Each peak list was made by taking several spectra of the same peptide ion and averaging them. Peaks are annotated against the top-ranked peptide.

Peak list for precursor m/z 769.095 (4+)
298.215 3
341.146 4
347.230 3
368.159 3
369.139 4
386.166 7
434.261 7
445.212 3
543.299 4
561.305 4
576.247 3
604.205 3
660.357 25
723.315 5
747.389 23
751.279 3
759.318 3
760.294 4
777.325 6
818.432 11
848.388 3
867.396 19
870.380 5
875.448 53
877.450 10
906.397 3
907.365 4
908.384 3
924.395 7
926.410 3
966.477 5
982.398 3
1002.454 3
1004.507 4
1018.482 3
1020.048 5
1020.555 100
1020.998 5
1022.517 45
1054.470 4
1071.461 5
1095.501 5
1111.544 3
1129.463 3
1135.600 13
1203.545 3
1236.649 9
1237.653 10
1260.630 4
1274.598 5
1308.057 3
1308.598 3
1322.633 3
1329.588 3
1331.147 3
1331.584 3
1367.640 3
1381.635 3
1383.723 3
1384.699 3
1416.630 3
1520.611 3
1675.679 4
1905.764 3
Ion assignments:
* 347.230 = y3
* 368.159 = b4-18
* 369.139 = b4-17
* 386.166 = b4
* 434.261 = y4
* 445.212 = internal-PSPY
* 576.247 = internal-PSPYM
* 660.357 = y6
* 723.315 = internal-PSPYMF
* 747.389 = y7
* 759.318 = b7-18
* 760.294 = b7-17
* 777.325 = b7
* 818.432 = y8
* 875.448 = y9
* 907.365 = b8-17
* 924.395 = b8
* 1004.507 = y10-18
* 1022.517 = y10
* 1071.461 = b9
* 1135.600 = y11
* 1236.649 = y12
* 1237.653 = y12 isotope
* 1383.723 = y13
Interpretation: SNPSPYMFFM(ox)QDNDFTLFGASPESSLK
Confidence: 99%
PTMs: oxidation on M10 | Chemical formula: C138H197N31O45S2 | Calculated mass: 3072.3521 Da | Protein: Anthranilate synthase component 1 (trpE, P00895) | Organism: Escherichia coli

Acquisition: Material from Escherichia coli was analysed. MS2 fragmentation method: HCD.